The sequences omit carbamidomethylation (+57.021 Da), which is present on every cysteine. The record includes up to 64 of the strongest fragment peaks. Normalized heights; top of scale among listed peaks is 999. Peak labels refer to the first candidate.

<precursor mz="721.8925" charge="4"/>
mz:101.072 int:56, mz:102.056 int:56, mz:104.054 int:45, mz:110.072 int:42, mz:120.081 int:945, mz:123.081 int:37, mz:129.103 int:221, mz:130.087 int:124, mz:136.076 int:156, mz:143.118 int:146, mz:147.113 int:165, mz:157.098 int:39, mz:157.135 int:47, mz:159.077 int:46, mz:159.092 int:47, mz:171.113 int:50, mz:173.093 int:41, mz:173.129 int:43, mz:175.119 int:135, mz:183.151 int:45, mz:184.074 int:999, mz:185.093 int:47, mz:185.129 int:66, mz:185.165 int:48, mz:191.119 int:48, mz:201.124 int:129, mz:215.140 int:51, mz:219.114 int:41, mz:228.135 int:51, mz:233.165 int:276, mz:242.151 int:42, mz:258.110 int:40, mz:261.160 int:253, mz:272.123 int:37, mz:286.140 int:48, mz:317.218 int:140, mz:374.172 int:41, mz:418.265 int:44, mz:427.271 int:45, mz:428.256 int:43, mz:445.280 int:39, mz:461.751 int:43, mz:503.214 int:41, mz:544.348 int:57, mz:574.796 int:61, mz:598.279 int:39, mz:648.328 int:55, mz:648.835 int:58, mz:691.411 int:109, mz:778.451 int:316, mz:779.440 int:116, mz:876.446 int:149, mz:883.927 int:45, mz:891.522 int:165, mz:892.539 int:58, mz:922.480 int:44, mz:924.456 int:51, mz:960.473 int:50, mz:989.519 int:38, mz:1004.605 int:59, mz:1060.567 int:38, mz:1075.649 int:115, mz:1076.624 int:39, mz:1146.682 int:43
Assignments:
* 147.113 = y(1)
* 317.218 = y(3)
* 445.280 = y(4)
* 544.348 = y(5)
* 691.411 = y(6)
* 778.451 = y(7)
* 891.522 = y(8)
* 1004.605 = y(9)
* 1075.649 = y(10)
* 1146.682 = y(11)
* 261.160 = b(2)
* 876.446 = b(9)
* 989.519 = b(10)
* 1060.567 = b(11)
* 129.103 = y(1)-H2O
* 130.087 = y(1)-NH3
* 428.256 = y(4)-NH3
* 233.165 = a(2)
* 143.118 = GL-CO internal
* 157.135 = LA-CO internal
* 159.077 = TG internal
* 171.113 = GL internal
* 173.093 = TA internal
* 173.129 = LS-CO internal
* 185.129 = LA internal
* 191.119 = AF-CO internal
* 201.124 = LS internal
* 215.140 = IT internal
* 219.114 = AF internal
* 228.135 = VQ internal
* 258.110 = AAD internal
* 101.072 = Imm-Q
* 120.081 = Imm-F
Candidate peptides:
* IFITGSAADLAFAGNSTTAALLSFVQGLK, 99%
Calculated mass: 2883.5382 Da
Share of listed intensity explained: 61%
Taxon: Neurospora crassa
Measured neutral mass: 2883.541 Da
Order not shown by the fragments: I1-F2, I3-D9, F12-T18, G27-L28

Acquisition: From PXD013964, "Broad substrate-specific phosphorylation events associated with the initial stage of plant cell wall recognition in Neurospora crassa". Species: Neurospora crassa. Experimental condition: strain: FGSC 2489; genotype: wild type; medium: Vogel's salts, pre-grown on 2% sucrose; treatment: D-xylose; dose: 2 mM; time: 2 minute. Protease: trypsin. The spectra were recorded on Q Exactive.